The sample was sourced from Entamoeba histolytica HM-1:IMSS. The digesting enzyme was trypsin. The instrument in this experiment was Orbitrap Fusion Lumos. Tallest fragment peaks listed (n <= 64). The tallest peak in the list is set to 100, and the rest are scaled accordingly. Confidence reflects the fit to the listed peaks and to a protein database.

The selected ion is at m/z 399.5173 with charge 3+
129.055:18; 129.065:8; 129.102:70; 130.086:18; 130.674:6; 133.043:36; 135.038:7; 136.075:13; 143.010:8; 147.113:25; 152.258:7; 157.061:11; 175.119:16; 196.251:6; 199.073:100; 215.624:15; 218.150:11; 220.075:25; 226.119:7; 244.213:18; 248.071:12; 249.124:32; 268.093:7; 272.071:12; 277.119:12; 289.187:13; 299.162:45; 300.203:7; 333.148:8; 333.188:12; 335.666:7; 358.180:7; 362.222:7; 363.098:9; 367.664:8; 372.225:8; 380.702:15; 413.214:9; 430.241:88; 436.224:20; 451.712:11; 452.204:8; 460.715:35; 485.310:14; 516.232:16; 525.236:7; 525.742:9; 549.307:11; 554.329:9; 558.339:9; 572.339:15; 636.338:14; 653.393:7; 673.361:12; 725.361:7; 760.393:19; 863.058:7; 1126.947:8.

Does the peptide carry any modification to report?
Yes, record carbamidomethylation on C3.

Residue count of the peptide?
Residue count: 10.

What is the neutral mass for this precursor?
1195.530 Da, obtained as 3 × (m/z − 1.00728).

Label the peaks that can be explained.
y1 +R = 175.119, y3 +AS = 333.188, y4 +P = 430.241, y4^2+ = 215.624, y5 +K = 558.339, y6 +D = 673.361, y7 +S = 760.393, y7^2+ = 380.702, y8^2+ +C[Carbamidomethyl] = 460.715, y9^2+ +E = 525.236, b2 +FE = 277.119, y4-17 = 413.214, y8-18^2+ = 451.712, y8-17^2+ = 452.204, y9-18^2+ = 516.232, a2 = 249.124, internal C[Carbamidomethyl]SD = 363.098, immonium C(cam) = 133.043, y9^2+ isotope = 525.742

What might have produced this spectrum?
FEC[Carbamidomethyl]SDKPASR
Estimated probability: 0.99
Probably mixed in: C[Carbamidomethyl]SIM[Oxidation]AAK, 2+, precursor 398.69. Ions: y1 = 147.113, y2 = 218.150, b2 = 248.071, y3 = 289.187, y4 = 436.224, y5 = 549.307, y6 = 636.338